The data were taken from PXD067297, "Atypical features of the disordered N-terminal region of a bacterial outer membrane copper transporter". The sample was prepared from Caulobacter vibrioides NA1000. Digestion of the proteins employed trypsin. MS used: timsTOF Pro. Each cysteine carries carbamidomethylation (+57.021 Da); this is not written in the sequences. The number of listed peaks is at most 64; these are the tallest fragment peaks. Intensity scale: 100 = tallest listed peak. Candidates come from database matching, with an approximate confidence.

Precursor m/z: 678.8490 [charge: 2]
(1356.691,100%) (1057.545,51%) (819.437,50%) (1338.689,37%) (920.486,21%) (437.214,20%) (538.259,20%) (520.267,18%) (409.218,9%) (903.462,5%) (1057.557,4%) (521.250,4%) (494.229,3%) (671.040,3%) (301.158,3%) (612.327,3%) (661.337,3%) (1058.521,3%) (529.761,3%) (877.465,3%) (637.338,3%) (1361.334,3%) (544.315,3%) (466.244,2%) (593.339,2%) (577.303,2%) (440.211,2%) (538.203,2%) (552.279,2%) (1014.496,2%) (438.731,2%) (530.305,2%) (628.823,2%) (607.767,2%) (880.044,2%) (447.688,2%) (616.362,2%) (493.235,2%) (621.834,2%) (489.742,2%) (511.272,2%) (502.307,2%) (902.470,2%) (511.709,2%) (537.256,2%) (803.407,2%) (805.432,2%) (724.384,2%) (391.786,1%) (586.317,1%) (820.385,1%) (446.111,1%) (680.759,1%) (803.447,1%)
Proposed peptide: DAIHTPGIYVDR
Estimated probability: 90%
PTMs: none
Elemental formula: C60H93N17O19
Precursor error: +0.1 ppm
Intensity explained: 71%
Cleavages seen: 4 of 11
Protein's organism: Caulobacter vibrioides
Neutral mass: 1355.683 Da
Order not fixed by the main ion series: D1-I3, P6-I8, Y9-R12
Fragment assignments: 409.218 a4, 437.214 b4, 520.267 y9-H2O++, 538.259 b5, 552.279 y4, 577.303 y10-NH3++, 612.327 y11-H2O++, 819.437 y7, 902.470 y8-H2O, 903.462 y8-NH3, 920.486 y8, 1057.545 y9, 1356.691 p